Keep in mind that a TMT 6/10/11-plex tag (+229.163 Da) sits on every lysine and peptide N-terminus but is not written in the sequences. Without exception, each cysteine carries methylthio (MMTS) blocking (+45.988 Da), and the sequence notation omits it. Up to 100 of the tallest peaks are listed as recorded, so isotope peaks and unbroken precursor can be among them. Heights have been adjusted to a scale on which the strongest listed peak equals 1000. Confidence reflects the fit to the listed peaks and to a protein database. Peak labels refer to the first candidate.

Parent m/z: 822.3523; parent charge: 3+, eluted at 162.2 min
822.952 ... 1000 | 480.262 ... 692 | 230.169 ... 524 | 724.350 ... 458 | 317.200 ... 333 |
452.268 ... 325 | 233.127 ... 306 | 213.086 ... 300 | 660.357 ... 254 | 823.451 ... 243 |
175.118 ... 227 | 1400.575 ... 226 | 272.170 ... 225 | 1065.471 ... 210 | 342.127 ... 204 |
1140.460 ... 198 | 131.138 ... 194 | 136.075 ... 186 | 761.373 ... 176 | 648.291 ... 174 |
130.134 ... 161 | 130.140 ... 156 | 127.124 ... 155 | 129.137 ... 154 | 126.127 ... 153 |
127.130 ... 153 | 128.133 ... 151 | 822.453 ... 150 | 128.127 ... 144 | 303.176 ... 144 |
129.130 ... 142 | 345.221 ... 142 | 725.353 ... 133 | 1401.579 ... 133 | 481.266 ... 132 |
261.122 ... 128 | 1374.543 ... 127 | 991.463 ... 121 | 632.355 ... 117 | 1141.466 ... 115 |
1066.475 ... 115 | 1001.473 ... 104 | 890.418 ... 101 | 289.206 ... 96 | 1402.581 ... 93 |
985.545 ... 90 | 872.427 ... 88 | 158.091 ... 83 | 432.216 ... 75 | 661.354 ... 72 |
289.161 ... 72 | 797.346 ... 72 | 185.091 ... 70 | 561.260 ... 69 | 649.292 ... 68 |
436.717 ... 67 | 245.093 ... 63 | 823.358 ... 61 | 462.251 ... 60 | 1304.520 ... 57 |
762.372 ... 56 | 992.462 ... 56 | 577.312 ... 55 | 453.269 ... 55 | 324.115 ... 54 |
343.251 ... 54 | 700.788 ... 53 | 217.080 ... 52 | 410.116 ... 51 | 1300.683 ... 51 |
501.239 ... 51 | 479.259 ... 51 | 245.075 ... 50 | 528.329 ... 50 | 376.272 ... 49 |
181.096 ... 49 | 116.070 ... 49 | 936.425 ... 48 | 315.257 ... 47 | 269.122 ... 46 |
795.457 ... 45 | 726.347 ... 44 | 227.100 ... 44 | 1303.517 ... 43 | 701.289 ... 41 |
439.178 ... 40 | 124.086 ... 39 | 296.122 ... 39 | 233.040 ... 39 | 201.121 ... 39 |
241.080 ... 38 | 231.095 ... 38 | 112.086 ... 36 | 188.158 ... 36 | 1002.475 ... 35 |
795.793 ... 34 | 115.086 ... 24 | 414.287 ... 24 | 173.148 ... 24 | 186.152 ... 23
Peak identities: y1+ +R 175.118 | y2+ +Q 303.176 | y3+ +E 432.216 | y4+ +E 561.260 | y5+ +S 648.291 | y6+ +L 761.373 | y7+ +E 890.418 | y8+ +T 991.463 | y9+ +C 1140.460 | y10+ +Y 1303.517 | y11+ +P 1400.575 | y11++ 700.788 | b1+ +S 317.200 | b2+ +Y 480.262 | b3+ +P 577.312 | b4+ +M[Oxidation] 724.350 | b6+ +PD 936.425 | b7+ +E 1065.471 | y1-NH3+ 158.091 | b2-H2O+ 462.251 | b6-CH4SO+ 872.427 | b7-CH4SO+ 1001.473 | a1+ 289.206 | a2+ 452.268 | int(PD-CO) 185.091 | int(LS) 201.121 | int(PD) 213.086 | int(SE) 217.080 | int(EP) 227.100 | int(TE) 231.095 | int(YP-CO) 233.127 | int(DE) 245.075 | int(PM[Oxidation]) 245.093 | int(YP) 261.122 | int(PDE-H2O) 324.115 | int(PDE) 342.127 | int(PYC) 410.116 | int(PDEP) 439.178 | imm. R-NH3 112.086 | imm. Y 136.075 | whole tag 230.169 | tag reporter 126.127 | tag reporter 127.124 | tag reporter 127.130 | tag reporter 128.127 | tag reporter 128.133 | tag reporter 129.130 | tag reporter 129.137 | tag reporter 130.134 | tag reporter 130.140 | tag reporter 131.138 | a2+ isotope 453.269 | b2+ isotope 481.266 | y5+ isotope 649.292 | y11++ isotope 701.289 | b4+ isotope 725.353 | y6+ isotope 762.372 | y8+ isotope 992.462 | b7-CH4SO+ isotope 1002.475 | b7+ isotope 1066.475 | y9+ isotope 1141.466 | y10+ isotope 1304.520 | y11+ isotope 1401.579 | y11+ 2nd isotope 1402.581
Sequences that fit:
1. SYPM[Oxidation]PDEPYCTELSEEQR | confident
Precursor mass error: -3.4 ppm
Matched intensity: 71%
Bonds covered: 16 of 17
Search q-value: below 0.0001
Protein match: Cytochrome c oxidase subunit 4 isoform 2, mitochondrial (Cox4i2, Q91Y94)
Location: 46-63
Organism: Rattus norvegicus

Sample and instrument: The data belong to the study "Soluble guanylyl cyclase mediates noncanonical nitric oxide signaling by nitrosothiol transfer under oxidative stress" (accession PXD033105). Species in the dataset: Mus musculus and Rattus norvegicus. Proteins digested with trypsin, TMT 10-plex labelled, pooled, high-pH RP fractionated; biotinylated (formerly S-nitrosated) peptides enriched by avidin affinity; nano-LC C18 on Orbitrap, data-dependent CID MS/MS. The digesting enzyme was trypsin. Instrument of acquisition: Q Exactive HF.